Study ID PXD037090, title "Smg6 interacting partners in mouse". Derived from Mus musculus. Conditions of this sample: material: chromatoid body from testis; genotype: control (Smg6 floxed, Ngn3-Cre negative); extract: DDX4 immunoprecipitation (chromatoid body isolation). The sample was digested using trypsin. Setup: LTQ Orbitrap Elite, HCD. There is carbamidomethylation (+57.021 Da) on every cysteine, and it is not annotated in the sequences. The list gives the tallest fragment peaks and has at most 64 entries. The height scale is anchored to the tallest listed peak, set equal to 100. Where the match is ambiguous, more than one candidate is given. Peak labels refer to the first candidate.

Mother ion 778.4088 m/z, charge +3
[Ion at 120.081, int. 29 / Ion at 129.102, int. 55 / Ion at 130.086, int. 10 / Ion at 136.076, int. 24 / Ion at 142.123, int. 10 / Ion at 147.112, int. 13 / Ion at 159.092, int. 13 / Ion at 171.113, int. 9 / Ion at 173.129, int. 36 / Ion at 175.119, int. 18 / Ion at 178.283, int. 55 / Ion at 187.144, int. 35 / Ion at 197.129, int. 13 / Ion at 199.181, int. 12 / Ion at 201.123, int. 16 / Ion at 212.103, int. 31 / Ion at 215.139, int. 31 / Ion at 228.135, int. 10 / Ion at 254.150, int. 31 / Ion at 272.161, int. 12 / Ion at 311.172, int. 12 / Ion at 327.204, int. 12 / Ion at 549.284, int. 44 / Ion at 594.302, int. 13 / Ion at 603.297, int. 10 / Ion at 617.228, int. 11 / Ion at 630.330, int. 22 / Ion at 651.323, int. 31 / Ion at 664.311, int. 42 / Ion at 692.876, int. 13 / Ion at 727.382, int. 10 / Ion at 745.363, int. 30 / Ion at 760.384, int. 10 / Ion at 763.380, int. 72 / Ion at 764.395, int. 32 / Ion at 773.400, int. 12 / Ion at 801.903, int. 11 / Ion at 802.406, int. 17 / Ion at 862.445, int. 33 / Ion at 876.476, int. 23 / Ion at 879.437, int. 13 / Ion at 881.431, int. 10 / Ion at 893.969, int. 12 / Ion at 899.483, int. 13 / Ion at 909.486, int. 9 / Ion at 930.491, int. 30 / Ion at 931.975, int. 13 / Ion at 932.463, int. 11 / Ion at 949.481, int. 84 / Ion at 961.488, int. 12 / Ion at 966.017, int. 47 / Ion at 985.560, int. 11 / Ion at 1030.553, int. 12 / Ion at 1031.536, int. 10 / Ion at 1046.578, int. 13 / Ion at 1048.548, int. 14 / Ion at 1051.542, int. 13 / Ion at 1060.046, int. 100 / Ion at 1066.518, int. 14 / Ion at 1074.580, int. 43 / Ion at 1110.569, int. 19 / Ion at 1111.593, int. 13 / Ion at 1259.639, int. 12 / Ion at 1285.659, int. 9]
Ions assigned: 120.081: imm F, 175.119: y1, 187.144: a2, 197.129: b2-H2O, 212.103: int. PN, 215.139: b2, 254.150: b3-H2O, 272.161: b3, 311.172: int. PNV, 549.284: y4, 603.297: b6-H2O, 630.330: y11 2+, 664.311: y5, 692.876: b13 2+, 727.382: b14-H2O 2+, 745.363: y6-H2O, 760.384: b7-NH3, 763.380: y6, 862.445: y7, 876.476: b8, 930.491: y16 2+, 932.463: y8-NH3, 949.481: y8, 966.017: y17 2+, 1031.536: y18 2+, 1046.578: a10, 1048.548: y9, 1051.542: y19-NH3 2+, 1060.046: y19 2+, 1074.580: b10, 1110.569: y20 2+, 1259.639: y11
Candidate: LTGMAFRVPTPNVSVVDLTCR - confident
Mods: only the fixed ones | Formula: C101H169N29O30S2 | Theoretical neutral mass: 2332.2032 Da | Backbone bonds with an ion: 14 of 20 | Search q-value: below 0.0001